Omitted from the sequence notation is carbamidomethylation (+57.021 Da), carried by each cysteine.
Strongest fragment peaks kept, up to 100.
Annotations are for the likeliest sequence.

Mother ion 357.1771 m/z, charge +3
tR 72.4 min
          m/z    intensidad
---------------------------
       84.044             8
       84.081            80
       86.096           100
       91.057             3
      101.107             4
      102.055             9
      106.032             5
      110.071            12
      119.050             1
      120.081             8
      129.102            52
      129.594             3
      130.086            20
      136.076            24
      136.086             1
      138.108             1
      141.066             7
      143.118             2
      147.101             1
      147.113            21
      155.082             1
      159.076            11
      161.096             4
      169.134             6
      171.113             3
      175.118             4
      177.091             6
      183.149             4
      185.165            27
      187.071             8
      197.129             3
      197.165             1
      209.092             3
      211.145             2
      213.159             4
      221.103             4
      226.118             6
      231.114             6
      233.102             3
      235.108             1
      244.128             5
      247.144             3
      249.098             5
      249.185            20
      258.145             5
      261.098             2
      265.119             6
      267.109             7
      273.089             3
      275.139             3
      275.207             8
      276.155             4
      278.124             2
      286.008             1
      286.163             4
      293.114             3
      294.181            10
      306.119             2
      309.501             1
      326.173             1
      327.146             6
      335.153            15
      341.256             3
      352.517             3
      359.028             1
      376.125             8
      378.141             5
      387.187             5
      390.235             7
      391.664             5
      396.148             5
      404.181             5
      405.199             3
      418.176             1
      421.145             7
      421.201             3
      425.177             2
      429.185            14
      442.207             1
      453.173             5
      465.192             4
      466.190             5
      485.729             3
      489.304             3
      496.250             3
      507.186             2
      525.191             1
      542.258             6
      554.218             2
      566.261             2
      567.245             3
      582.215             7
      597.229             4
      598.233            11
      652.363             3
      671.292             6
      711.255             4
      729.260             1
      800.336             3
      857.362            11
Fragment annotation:
84.04: imm. E-H2O
84.08: imm. K-NH3
86.10: imm. L/I
101.11: imm. K
102.06: imm. E
110.07: imm. H
129.10: y1-H2O+
130.09: y1-NH3+
147.11: y1+
185.17: a2+
213.16: b2+
258.15: y2-H2O+
276.16: y2+
327.15: y5-H2O++
378.14: EEH-H2O internal
387.19: y3-H2O+
391.66: y6-H2O++
396.15: EEH internal
405.20: y3+
429.19: y7++
453.17: GEEH internal
485.73: y8++
525.19: EEHE internal
542.26: y4+
671.29: y5+
800.34: y6+
857.36: y7+
Sequence: VLGEEHEEK, 99%
Monoisotopic mass: 1068.5088 Da; Mass error: +0.7 ppm; Share of listed intensity explained: 56%; Cleavages seen: 8 of 8; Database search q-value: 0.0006; Protein: Bifunctional DNA-directed RNA polymerase subunit beta-beta' (rpoBC, O25806); Organism: Helicobacter pylori; Neutral mass: 1068.509 Da

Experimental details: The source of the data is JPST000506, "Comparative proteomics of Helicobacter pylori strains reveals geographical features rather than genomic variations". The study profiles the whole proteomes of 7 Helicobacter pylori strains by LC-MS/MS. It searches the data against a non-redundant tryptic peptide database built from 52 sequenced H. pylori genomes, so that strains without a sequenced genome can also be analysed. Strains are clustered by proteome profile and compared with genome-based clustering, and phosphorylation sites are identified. Recorded for this sample: organism: Helicobacter pylori. Proteins were digested with trypsin.